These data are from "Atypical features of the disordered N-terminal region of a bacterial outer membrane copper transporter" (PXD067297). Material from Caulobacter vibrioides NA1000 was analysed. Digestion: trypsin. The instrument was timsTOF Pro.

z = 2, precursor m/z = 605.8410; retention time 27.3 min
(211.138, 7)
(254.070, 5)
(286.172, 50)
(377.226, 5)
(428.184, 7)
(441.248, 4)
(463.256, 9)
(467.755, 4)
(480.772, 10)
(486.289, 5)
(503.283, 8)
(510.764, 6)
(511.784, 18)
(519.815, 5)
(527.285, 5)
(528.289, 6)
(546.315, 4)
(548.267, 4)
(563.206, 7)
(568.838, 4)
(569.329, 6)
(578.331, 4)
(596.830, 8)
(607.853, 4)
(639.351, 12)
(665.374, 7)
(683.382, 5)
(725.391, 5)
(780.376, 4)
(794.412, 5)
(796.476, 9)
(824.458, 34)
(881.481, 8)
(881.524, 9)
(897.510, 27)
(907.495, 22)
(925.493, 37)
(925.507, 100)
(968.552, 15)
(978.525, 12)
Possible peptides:
  IEGARPTVTPLG [98%]
Chemical formula: C53H91N15O17
Monoisotopic mass: 1209.6717 Da
Intensity explained: 60%
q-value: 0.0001
From protein: TonB-dependent receptor (CCNA_03023, A0A0H3CAJ6)
Neutral mass: 1209.667 Da
Cleavage: one end was not made by the enzyme
Peaks accounted for: y3 286.172, b9++ 463.256, y5 486.289, b10++ 511.784, b5 527.285, y6-H2O 569.329, precursor-H2O++ 596.830, b7 725.391, b8 824.458, a9 897.510, b9-H2O 907.495, b9 925.507, y10 968.552